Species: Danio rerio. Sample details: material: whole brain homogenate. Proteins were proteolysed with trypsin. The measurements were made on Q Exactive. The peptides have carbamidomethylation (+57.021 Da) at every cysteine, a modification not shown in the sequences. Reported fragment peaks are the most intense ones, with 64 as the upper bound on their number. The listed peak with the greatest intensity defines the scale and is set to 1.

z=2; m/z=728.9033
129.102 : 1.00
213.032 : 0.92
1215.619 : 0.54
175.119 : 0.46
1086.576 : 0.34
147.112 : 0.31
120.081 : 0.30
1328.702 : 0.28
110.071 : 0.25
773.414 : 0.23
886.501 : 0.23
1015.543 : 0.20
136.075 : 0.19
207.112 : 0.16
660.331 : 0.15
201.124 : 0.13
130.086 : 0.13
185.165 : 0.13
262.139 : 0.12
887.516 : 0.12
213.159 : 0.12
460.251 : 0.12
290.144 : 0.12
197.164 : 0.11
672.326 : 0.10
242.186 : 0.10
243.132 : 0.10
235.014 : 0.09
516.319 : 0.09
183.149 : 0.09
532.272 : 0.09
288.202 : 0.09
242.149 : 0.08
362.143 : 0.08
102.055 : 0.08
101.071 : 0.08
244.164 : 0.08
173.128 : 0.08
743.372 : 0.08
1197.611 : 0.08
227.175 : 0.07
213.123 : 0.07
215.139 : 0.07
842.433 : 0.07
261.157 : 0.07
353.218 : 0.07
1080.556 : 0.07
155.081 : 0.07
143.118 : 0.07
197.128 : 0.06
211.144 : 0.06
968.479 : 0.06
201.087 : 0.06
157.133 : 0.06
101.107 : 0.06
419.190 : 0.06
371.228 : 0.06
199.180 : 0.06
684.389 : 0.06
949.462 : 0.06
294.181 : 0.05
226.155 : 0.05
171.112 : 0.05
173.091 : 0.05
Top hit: KLEAELLQIEDR (0.99)
Modified residues: none
Elemental formula: C63H109N17O22
Calculated mass: 1455.7933 Da
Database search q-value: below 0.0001
Taxon: Danio rerio
Explained peaks:
- 175.119: y1
- 290.144: y2
- 419.190: y3
- 532.272: y4
- 660.331: y5
- 773.414: y6
- 886.501: y7
- 1015.543: y8
- 1086.576: y9
- 1215.619: y10
- 1328.702: y11
- 242.186: b2
- 371.228: b3
- 684.389: b6
- 1197.611: y10-H2O
- 353.218: b3-H2O
- 101.107: a1
- 101.071: immonium Q
- 102.055: immonium E